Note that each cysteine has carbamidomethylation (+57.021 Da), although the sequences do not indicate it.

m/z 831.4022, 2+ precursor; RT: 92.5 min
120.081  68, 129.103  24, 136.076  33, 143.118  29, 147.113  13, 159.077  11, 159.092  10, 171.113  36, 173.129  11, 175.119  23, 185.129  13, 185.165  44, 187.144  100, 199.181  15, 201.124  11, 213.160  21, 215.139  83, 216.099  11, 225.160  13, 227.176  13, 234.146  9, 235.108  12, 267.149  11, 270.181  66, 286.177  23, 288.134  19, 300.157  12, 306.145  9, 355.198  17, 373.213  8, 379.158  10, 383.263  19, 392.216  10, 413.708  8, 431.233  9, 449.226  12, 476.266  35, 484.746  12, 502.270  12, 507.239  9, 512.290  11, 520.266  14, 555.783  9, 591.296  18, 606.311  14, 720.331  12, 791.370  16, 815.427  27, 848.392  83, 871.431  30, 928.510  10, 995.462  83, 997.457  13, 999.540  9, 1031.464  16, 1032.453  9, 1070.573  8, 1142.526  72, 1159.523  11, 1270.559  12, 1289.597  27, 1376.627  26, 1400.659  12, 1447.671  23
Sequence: TLASFFFGAEDAMVR - 99%
Intensity explained: 56%
Backbone bonds with an ion: 11 of 14
Source protein: ATP-dependent Clp protease ATP-binding subunit clpA homolog (clpC, D1J7B8)
Location: 586-600
Observed mass: 1660.790 Da
Order not fixed by the main ion series: T1-L2, A12-V14
Peaks accounted for: 120.081: Imm-F, 159.077: internal AS, 175.119: y1, 185.129: internal LA, 187.144: a2, 215.139: b2, 235.108: internal SF, 286.177: b3, 288.134: internal ASF-18, 306.145: internal ASF, 355.198: b4-18, 373.213: b4, 476.266: y4, 502.270: b5-18, 591.296: y5, 720.331: y6, 791.370: y7, 848.392: y8, 871.431: b8, 995.462: y9, 1142.526: y10, 1289.597: y11, 1376.627: y12, 1447.671: y13
Probable co-eluting peptide: GLVLIAFSQYLQQCPFDEHVK, 3+, precursor 831.43. Ions: 147.113: y1, 171.113: b2, 270.181: b3, 383.263: b4, 1031.464: y8, 1159.523: y9, 1400.659: y11

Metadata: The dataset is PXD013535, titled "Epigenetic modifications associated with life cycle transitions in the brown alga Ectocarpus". Sample origin: Ectocarpus siliculosus. Recorded for this sample: strain: Ec32; material: histones from isolated nuclei; extract: acid-extracted histones, SDS-PAGE gel band, protease digest. Digestion protease: trypsin. Instrument = Q Exactive HF-X; fragmentation = HCD.